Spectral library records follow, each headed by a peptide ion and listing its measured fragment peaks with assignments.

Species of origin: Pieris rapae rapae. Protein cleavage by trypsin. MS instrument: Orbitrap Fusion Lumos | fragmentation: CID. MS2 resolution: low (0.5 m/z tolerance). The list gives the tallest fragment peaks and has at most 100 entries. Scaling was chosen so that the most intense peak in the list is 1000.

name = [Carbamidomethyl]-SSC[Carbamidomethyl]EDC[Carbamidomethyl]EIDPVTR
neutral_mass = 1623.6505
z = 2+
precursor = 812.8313
      mass          I        ion
    794.26       1000
    472.13        909         y4
    795.05        868
    678.66        762
    587.12        688         y5
   1153.19        558         b9
    780.33        510
    777.80        501
    760.40        488
    728.55        486
    787.74        451
    636.69        441
    796.30        417
    782.61        390
    701.25        369
    755.83        336
    697.54        330    y11(2+)
    717.14        315
    766.02        305
    770.44        297
    745.01        286
    721.51        285
   1356.59        283
    762.79        276
    763.92        275
    771.47        267
    803.19        266
    804.16        262
    746.01        261
    722.56        254
    776.79        253
    719.10        252
    801.36        248
    700.12        246         y6
    768.04        244
    660.95        233
    741.13        233
    778.51        230
    754.96        223
    740.39        217
    713.07        212
    792.82        208
    903.44        206
    785.36        206
    991.90        199
    699.16        198
    680.99        194
    586.02        193
    756.70        192
    689.97        191
    925.07        189         b7
   1015.64        188
    746.95        185
   1104.29        177         y9
   1065.31        176
    961.69        169
    718.06        161
    790.13        160
    729.96        160
    693.60        155
    922.08        154
    736.56        152
   1002.28        148
    715.52        148
    687.32        144
    675.87        143
    668.64        140
    644.79        139
    758.35        139
    942.10        136
    748.18        136
    666.70        135
    829.29        130         y7
    621.90        130
    799.78        129
    692.56        129
    473.10        128     y4 M+1
    643.85        128
    748.98        128
    786.76        128
   1072.81        126
    743.59        126
    844.87        125
    921.28        125
    781.20        124
    774.27        123
    974.86        120
    683.57        118
   1033.84        117
    802.36        117
    703.60        116
    734.00        116
   1134.95        115
   1038.15        112         b8
    752.68        112
   1102.40        111
    989.52        110         y8
   1038.78        110
    625.97        109
    569.16        109
Match confidence: 0.85